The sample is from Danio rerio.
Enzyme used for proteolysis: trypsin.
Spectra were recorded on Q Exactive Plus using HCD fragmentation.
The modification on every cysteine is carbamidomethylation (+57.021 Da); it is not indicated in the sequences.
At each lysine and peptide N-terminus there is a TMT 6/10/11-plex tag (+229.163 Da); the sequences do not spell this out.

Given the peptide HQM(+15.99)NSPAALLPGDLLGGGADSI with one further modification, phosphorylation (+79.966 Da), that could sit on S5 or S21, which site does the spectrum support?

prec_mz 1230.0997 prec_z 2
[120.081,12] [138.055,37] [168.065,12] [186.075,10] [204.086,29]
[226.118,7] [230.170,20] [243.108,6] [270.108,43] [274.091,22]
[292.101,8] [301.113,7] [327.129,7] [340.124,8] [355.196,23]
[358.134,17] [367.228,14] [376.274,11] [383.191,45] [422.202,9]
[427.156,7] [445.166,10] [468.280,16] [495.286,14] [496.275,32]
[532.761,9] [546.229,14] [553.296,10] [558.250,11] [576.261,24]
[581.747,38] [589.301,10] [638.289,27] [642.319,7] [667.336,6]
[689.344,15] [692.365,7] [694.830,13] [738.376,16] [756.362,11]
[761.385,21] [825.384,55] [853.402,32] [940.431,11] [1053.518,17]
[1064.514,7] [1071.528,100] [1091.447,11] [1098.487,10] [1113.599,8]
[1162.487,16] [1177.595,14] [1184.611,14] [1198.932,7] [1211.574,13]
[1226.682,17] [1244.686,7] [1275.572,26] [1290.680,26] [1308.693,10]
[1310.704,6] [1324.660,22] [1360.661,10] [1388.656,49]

S5, not S21, is consistent with y12 at 1071.528, b9 at 1275.572 and b10 at 1388.656. The site of modification is S5; the peptide is HQM(+15.99)NS(+79.97)PAALLPGDLLGGGADSI.

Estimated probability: 99%
Marked peaks: y7 = 576.261, y8 = 689.344, y12 = 1071.528, y13 = 1184.611, b1 = 367.228, b2 = 495.286, b3 = 642.319, b4 = 756.362, b7 = 1091.447, b8 = 1162.487, b9 = 1275.572, b10 = 1388.656, y7-H2O = 558.250, y12-H2O = 1053.518, b4-CH4SO = 692.365, b5-H3PO4 = 825.384, b8-H3PO4 = 1064.514, b8-CH4SO = 1098.487, b9-H3PO4 = 1177.595, b9-CH4SO = 1211.574, b10-H3PO4 = 1290.680, b10-CH4SO = 1324.660, a10 = 1360.661, internal GGGA = 243.108, internal PGD = 270.108, internal GGAD = 301.113, internal LPGD = 383.191, internal PGDLL = 496.275, internal PGDLLG = 553.296, intact tag = 230.170